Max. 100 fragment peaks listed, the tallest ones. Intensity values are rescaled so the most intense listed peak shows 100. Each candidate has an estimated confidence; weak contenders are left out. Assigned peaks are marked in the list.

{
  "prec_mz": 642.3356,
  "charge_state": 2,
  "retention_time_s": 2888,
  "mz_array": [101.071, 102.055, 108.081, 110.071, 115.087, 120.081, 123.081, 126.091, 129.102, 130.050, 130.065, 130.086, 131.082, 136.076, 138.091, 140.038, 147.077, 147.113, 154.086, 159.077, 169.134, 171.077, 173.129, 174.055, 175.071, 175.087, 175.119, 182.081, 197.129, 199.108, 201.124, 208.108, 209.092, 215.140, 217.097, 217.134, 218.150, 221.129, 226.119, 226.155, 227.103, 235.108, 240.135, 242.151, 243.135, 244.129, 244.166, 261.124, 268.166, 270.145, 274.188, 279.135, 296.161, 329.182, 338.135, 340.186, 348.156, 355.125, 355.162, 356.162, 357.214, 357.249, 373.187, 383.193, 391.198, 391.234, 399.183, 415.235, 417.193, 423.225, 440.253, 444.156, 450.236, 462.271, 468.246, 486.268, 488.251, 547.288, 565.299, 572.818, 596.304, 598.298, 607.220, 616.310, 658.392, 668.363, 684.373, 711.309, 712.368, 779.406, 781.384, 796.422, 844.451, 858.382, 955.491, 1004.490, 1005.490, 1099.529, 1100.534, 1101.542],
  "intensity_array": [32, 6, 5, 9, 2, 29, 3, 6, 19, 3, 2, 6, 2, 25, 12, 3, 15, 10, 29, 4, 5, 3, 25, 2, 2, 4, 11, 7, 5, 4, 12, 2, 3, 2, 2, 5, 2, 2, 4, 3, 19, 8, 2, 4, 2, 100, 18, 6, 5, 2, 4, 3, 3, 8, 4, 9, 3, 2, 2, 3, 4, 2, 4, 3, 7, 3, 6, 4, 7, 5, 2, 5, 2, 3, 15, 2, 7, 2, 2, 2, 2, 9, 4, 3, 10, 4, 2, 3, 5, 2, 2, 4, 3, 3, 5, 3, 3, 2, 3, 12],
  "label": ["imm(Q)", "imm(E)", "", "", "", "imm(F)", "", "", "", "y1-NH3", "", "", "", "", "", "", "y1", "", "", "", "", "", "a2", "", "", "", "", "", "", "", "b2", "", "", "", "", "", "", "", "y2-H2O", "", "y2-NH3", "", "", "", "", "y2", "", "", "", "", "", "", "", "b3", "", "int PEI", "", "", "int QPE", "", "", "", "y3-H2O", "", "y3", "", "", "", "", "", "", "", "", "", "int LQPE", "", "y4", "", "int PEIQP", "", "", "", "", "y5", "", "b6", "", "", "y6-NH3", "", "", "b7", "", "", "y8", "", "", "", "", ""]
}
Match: SLQPEIQPFPQ (0.99)
Modifications: none; Calculated mass: 1282.6558 Da; Mass error: +0.7 ppm; Backbone bonds with an ion: 7 of 10; Source protein: Histidine-rich glycoprotein (Hrg, Q9ESB3); Termini: one end was not made by the enzyme

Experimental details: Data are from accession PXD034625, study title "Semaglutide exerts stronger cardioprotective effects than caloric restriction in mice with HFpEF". Sample from Mus musculus. The sample: material: blood plasma. For digestion, trypsin was used. For these spectra the fragmentation method was HCD.